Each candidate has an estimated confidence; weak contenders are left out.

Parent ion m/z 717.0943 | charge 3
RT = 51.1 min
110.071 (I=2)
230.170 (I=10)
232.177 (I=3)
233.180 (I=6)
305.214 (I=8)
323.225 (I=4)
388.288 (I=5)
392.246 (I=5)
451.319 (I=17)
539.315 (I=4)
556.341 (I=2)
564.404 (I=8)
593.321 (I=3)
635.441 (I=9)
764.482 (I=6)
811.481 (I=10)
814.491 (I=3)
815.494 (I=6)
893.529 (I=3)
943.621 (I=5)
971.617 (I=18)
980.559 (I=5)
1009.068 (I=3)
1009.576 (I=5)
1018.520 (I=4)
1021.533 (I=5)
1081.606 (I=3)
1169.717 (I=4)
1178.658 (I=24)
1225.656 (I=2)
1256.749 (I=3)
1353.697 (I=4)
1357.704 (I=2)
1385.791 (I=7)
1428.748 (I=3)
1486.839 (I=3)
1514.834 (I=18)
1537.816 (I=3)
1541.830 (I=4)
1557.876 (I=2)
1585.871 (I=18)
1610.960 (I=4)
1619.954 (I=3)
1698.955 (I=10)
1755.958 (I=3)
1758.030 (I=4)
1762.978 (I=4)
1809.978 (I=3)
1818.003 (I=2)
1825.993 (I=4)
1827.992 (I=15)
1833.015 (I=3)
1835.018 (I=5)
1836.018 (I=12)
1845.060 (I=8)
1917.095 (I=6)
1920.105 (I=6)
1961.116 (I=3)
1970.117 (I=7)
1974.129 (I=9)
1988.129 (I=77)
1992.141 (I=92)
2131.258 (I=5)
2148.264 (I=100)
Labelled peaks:
- 451.319: y1
- 564.404: y2
- 635.441: y3
- 764.482: y4
- 893.529: y5
- 980.559: y6
- 1081.606: y7
- 1178.658: y8
- 1610.960: y9
- 1758.030: y10
- 392.246: b1
- 539.315: b2
- 971.617: b3
- 1169.717: b5
- 1256.749: b6
- 1385.791: b7
- 1514.834: b8
- 1585.871: b9
- 1698.955: b10
- 943.621: a3
- 1486.839: a8
- 1557.876: a9
- 305.214: intact tag
Suggested sequence: (+304.21)-SFK(+304.21)PTSEEALK(+304.21) [firm]
Elemental formula: C79[13C]21H164N16[15N]6O28
Precursor mass error: -0.1 ppm
Matched intensity: 29%
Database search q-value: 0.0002
Source protein: Regulator of G-protein signaling 3 (Rgs3, P49797)
Species: Rattus norvegicus
Neutral mass: 2148.261 Da

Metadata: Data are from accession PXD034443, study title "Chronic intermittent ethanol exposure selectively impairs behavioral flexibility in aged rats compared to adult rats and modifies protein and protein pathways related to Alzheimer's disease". Organism: Rattus norvegicus. The sample: material: hippocampus; time: aged (70 weeks old at start); tmt mix: ethanol gavage and water gavage rats; fraction: 10. Proteolytic enzyme: trypsin. Spectra from Q Exactive HF.